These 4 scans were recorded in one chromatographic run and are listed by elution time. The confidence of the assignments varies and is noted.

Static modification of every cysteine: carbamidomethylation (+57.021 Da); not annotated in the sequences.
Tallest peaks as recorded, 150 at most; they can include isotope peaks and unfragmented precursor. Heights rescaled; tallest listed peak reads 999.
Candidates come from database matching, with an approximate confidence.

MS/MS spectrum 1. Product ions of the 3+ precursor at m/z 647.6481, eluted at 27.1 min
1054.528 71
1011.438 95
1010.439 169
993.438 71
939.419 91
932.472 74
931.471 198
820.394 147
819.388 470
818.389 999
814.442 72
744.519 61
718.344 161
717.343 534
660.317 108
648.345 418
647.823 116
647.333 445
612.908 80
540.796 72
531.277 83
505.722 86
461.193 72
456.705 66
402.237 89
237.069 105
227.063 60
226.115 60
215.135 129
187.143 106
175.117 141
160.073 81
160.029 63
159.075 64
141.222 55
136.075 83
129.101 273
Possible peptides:
1. GSNKYSSTNAITGEEVQR [probable]
Precursor mass error: -0.6 ppm | Order taken from the database: G1-A10, V16-Q17
Peak identities: 136.08 Imm-Y | 159.08 internal-TG | 175.12 y1 | 187.14 internal-IT-CO | 215.14 internal-IT | 402.24 y3 | 505.72 b10++ | 531.28 y4 | 660.32 y5 | 717.34 y6 | 718.34 y6 iso1 | 818.39 y7 | 819.39 y7 iso1 | 820.39 y7 iso2 | 931.47 y8 | 932.47 y8 iso1 | 1010.44 b10 | 1011.44 b10 iso1

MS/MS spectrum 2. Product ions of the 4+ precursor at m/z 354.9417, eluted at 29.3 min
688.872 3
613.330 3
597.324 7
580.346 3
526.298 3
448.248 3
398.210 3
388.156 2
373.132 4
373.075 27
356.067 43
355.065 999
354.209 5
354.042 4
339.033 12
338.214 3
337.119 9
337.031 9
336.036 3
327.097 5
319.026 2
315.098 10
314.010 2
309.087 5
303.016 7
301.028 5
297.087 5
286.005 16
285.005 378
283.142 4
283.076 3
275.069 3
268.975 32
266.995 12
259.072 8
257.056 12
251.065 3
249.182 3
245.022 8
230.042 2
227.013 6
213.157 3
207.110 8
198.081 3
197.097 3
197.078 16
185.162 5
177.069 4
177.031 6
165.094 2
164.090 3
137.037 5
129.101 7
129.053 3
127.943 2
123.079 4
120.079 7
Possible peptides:
1. VLSFEEVSKHNK [uncertain]
Peak identities: 120.08 Imm-F | 129.10 y1-H2O | 185.16 a2 | 213.16 b2 | 398.21 y3 | 613.33 y5

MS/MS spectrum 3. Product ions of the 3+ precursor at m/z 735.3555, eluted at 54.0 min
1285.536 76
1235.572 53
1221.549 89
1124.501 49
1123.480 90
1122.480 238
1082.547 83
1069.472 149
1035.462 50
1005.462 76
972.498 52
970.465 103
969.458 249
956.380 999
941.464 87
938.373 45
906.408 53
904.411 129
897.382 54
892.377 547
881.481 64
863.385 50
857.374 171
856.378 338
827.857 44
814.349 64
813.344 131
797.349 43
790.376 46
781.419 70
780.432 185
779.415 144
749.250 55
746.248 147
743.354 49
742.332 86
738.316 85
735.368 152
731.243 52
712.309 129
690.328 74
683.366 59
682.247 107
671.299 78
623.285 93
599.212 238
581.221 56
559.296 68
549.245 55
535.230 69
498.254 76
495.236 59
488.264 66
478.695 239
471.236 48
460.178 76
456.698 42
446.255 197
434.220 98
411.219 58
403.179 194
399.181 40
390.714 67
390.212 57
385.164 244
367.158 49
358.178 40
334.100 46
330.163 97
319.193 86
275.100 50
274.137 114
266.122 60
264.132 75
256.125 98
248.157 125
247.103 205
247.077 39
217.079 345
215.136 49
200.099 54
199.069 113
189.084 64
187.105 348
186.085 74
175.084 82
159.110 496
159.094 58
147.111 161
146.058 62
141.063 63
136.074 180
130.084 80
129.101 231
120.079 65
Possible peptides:
1. RQEGEAANLISMDVDEPTTK [secure]
Precursor mass error: +0.9 ppm | Order taken from the database: R1-G4, E5-A6, D13-V14, D15-E16, P17-T18
Peak identities: 129.10 y1-H2O | 130.08 y1-NH3 | 147.11 y1 | 248.16 y2 | 446.26 y4 | 471.24 b4 | 671.30 b6 | 690.33 y6 | 742.33 b7 | 856.38 b8 | 857.37 b8 iso1 | 904.41 y8 | 941.46 a9 | 969.46 b9 | 970.47 b9 iso1 | 1035.46 y9 | 1082.55 b10 | 1122.48 y10 | 1123.48 y10 iso1 | 1235.57 y11

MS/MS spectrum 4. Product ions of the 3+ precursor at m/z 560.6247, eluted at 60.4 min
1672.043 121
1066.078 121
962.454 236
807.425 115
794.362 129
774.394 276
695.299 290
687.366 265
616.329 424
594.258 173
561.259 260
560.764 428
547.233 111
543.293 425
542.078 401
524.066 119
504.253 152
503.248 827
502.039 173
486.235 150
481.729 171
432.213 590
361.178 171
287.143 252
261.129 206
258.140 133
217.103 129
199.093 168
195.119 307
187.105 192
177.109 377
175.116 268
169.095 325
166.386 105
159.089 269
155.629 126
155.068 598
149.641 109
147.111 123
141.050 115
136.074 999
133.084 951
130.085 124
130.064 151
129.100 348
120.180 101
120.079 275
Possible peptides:
1. EKSIDGIYSALAAGER [probable]
Precursor mass error: -0.2 ppm | Order taken from the database: E1-K2, S3-D5, G6-Y8, G14-E15
Peak identities: 136.07 Imm-Y | 175.12 y1 | 258.14 b2 | 287.14 b5++ | 361.18 y3 | 432.21 y4 | 503.25 y5 | 504.25 y5 iso1 | 616.33 y6 | 687.37 y7 | 774.39 y8

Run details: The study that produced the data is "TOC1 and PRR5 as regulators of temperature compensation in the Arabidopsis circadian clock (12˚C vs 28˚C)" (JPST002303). The sample under study is from Arabidopsis thaliana. The proteins were cleaved with trypsin. Fragmentation was carried out by HCD, with Orbitrap Exploris 480 as the instrument.